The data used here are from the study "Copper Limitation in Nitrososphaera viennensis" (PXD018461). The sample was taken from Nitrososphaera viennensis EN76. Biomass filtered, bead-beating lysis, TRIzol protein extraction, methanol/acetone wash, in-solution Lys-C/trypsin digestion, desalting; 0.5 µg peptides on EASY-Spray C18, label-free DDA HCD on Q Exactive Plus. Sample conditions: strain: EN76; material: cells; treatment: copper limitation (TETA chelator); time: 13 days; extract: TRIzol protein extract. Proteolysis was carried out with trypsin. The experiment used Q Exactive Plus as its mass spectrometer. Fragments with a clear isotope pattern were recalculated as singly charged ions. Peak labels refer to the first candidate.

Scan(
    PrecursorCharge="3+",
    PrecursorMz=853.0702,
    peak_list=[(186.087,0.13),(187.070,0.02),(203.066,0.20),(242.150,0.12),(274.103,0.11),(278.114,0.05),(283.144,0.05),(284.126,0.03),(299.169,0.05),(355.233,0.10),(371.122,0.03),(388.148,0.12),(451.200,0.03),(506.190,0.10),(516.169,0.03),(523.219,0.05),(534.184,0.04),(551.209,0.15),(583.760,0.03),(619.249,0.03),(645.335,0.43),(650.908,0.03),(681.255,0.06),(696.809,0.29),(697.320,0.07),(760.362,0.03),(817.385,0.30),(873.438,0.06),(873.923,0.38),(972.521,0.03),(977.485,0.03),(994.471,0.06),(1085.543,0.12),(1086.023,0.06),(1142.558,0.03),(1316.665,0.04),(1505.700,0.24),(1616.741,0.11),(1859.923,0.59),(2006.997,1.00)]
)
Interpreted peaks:
y17+: 2006.997
y16+: 1859.923
y15++: 873.923
y14++: 817.385
y12++: 696.809
y13+: 1505.700
b2+: 203.066
b5+: 551.209
internal-AN: 186.087
y18++: 1085.543
internal-IQ: 242.150
b4+: 388.148
b3+: 274.103
y14-NH3+: 1616.741
internal-LIQ: 355.233
b6-NH3+: 681.255
y8+: 994.471
internal-NY: 278.114
a5+: 523.219
b5-NH3+: 534.184
y10++: 583.760
y19++: 1142.558
internal-PEG: 284.126
b4-NH3+: 371.122
internal-DA: 187.070
Hits:
  SDANYFLIQLPEGDNSAEFRDR, probability 99%
Error: +0.3 ppm
Explained intensity: 80%
Bonds covered: 11 of 21
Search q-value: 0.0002
From protein: Aminotransferase (NVIE_024330, A0A060HMI5)
Residues: 292-313
Taxon: Nitrososphaera viennensis
Order not fixed by the main ion series: S1-D2, P11-E12, G13-D14, N15-R22